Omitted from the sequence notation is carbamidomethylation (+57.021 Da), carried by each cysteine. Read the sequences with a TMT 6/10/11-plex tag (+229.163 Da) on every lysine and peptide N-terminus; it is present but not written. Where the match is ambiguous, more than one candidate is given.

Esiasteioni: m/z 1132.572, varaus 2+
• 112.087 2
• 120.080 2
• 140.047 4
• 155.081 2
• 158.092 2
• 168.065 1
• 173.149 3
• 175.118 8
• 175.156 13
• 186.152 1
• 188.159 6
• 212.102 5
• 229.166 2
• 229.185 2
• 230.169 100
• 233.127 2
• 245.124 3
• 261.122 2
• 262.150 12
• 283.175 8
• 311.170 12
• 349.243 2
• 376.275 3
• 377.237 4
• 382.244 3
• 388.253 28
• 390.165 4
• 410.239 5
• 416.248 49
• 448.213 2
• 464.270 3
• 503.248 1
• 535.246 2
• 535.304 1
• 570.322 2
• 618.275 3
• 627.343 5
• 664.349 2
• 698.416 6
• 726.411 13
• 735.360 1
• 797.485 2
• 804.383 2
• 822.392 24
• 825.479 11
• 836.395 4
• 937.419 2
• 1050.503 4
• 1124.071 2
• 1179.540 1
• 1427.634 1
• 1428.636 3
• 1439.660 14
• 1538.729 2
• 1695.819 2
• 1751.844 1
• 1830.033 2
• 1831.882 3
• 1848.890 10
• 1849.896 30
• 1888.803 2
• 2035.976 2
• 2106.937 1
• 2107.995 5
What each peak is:
imm(R-NH3) 112.087
internal-PG 155.081
y1-NH3 158.092
y1 175.118
internal-PGG 212.102
intact tag 230.169
internal-PY-CO 233.127
y2-NH3 245.124
internal-PY 261.122
y2 262.150
internal-PGGV 311.170
a1 388.253
internal-PYE 390.165
internal-PGGVV 410.239
b1 416.248
y4 448.213
internal-PYEL 503.248
y5 535.246
b3 570.322
internal-PYELD 618.275
b4 627.343
a5 698.416
b5 726.411
y7 735.360
a6 797.485
y8-H2O 804.383
y8 822.392
b6 825.479
y9 937.419
y10 1050.503
y11 1179.540
y13 1439.660
y14 1538.729
y17 1751.844
y18 1848.890
Shortlist: {"WPGGVVPYELDSSLSGESR": "99%"}
Monoisotopic mass: 2263.1324 Da | Explained intensity: 75% | Bond coverage: 15 of 18 | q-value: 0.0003 | From protein: Metalloendopeptidase (NEMVEDRAFT_v1g196089, A7REP8) | Species: Nematostella vectensis | Stretches of unproven order: P7-Y8, S13-L14, G16-E17

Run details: This one is from Nematostella vectensis. Recorded for this sample: material: decellularized mesoglea (extracellular matrix). Peptides were generated by digestion with trypsin. Measured on Q Exactive.